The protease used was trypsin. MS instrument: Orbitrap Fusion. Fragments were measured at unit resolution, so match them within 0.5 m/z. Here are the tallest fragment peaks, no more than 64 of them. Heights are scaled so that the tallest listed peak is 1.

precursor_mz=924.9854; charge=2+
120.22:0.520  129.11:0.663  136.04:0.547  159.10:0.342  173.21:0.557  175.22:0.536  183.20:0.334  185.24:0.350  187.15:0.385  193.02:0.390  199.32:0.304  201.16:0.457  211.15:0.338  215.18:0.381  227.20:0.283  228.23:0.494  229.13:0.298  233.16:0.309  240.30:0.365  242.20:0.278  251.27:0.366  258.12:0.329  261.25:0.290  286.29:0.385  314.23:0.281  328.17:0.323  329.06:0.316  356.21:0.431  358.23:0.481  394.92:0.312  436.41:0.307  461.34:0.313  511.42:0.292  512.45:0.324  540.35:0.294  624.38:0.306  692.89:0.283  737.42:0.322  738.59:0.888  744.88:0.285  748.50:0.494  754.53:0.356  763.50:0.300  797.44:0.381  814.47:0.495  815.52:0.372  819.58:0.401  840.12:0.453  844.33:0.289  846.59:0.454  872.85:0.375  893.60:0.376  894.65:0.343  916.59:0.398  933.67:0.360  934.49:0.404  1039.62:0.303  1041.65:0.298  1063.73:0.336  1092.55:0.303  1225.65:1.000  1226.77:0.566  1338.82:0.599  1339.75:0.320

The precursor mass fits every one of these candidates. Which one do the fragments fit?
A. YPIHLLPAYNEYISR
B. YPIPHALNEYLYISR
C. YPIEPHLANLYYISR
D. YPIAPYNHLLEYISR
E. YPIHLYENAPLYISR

YPIHLYENAPLYISR, choice E. In terms of matched b and y ions, the counts are 8 for A, 5 for B, 6 for C, 6 for D and 12 for E.

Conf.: high
Peak identities: 1225.65 -> y10; 738.59 -> y12 2+; 1338.82 -> y11; 1226.77 -> y10 iso1; 175.22 -> y1; 748.50 -> y6; 819.58 -> y7; 933.67 -> y8; 1339.75 -> y11 iso1; 233.16 -> a2; 624.38 -> b5; 511.42 -> b4; 261.25 -> b2